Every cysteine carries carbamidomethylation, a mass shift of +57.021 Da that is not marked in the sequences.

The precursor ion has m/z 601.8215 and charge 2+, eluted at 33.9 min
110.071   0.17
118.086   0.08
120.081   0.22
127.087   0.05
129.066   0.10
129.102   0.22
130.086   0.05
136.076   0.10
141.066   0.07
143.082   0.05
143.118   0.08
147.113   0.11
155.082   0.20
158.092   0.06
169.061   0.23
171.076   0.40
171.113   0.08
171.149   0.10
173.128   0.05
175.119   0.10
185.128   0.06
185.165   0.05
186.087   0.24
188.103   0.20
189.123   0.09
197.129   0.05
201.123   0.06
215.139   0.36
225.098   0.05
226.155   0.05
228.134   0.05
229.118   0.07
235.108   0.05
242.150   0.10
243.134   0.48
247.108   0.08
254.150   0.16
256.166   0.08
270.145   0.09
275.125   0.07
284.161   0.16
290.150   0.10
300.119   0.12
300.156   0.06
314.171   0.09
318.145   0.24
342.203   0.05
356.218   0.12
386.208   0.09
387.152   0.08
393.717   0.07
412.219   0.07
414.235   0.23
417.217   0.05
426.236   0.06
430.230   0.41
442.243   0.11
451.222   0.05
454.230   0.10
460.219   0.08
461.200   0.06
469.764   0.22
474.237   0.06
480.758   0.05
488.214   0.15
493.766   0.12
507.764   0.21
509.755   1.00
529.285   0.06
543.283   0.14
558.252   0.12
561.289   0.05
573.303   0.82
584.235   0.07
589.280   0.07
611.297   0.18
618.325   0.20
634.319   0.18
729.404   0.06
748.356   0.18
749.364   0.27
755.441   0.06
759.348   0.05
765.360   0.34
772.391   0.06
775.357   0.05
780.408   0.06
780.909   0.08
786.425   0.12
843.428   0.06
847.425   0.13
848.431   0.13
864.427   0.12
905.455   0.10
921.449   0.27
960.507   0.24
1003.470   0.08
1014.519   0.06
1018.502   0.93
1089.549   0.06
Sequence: LELVHHGPMAV
Certainty: 99%
Molecular formula: C54H87N15O14S | Monoisotopic mass: 1201.6278 Da | Error: +0.6 ppm | Share of listed intensity explained: 22% | Backbone bonds with an ion: 10 of 10 | From protein: Dipeptidyl peptidase 1 (CTSC, P53634) | Residues: 362-372 | Taxon: Homo sapiens | Specificity: one end was not made by the enzyme | Order not fixed by the main ion series: none
What each peak is: H immonium at 110.071; y1 at 118.086; y2-18 at 171.113; y2 at 189.123; a2 at 215.139; b2 at 243.134; internal ELV at 342.203; b3 at 356.218; b7^2 at 393.717; y4 at 417.217; b8^2 at 442.243; y5 at 474.237; y9^2 at 480.758; b9^2 at 507.764; b10^2 at 543.283; y6 at 611.297; b6 at 729.404; y7 at 748.356; b7 at 786.425; y8 at 847.425; y8 13C at 848.431; y9 at 960.507; b9 at 1014.519; y10 at 1089.549

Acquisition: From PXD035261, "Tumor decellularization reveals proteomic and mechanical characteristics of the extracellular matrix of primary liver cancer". Material from Homo sapiens was analysed. Peptides were produced with trypsin as the protease. Instrument: Orbitrap Fusion Lumos (fragmentation by HCD).